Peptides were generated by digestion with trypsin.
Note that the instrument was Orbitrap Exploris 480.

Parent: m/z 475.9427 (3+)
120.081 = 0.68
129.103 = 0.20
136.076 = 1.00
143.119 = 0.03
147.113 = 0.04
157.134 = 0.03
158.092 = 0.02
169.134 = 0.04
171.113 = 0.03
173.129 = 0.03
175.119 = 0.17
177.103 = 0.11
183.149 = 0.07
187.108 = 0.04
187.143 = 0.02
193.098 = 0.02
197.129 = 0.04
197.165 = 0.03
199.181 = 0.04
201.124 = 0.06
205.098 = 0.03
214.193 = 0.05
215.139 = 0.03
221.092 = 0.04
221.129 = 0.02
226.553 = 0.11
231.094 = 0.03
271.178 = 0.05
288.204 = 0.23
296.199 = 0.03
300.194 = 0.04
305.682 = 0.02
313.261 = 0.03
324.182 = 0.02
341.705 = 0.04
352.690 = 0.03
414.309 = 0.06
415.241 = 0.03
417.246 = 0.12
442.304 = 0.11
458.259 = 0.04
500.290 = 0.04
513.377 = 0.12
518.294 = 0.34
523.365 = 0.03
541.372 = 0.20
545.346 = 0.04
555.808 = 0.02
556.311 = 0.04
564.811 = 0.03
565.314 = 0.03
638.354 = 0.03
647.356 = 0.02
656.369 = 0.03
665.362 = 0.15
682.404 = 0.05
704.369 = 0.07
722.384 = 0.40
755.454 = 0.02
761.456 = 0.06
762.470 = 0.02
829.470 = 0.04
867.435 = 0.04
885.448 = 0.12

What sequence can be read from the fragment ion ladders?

The precursor's neutral mass is 1424.806 Da, given m/z 475.9427 and charge 3+.

Reading from the C-terminal end, the y series starts at water plus a proton (19.018):
y1 175.119: +156.101 = R
y2 288.204: +113.085 = L/I
y3 417.246: +129.042 = E
y4 518.294: +101.048 = T
y5 665.362: +147.068 = F
y6 722.384: +57.022 = G
y7 885.448: +163.064 = Y
From: last y ion; to: whole peptide (MH+); difference: 540.37 = a gap, left open

Series: b; read from: N-terminus; start: a proton (1.007):
b 442.304: +441.297 = a gap, left open
b 541.372: +99.068 = V
b 761.456: +220.084 = a gap, perhaps G + Y

The steps fix [441.297 Da]VYGFTELR, where a mass stands for residues that they leave open. Each L may be isoleucine.

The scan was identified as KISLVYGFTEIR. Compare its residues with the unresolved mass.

441.297: KISL, 441.295 by calculation
Peptide mass: 1424.803 Da (calculated).

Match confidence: 99%
Peak labels: imm(F) at 120.081, imm(Y) at 136.076, y1-NH3 at 158.092, internal-IS-CO at 173.129, y1 at 175.119, internal-GF-CO at 177.103, internal-YG-CO at 193.098, internal-IS at 201.124, internal-GF at 205.098, a2 at 214.193, internal-YG at 221.092, y2-NH3 at 271.178, y2 at 288.204, internal-SLV at 300.194, y5-H2O 2+ at 324.182, y6-H2O 2+ at 352.690, a4 at 414.309, y3 at 417.246, b4 at 442.304, a5 at 513.377, y4 at 518.294, b5-H2O at 523.365, b5 at 541.372, y5-H2O at 647.356, y5 at 665.362, y6-H2O at 704.369, y6 at 722.384, b7 at 761.456, y7-H2O at 867.435, y7 at 885.448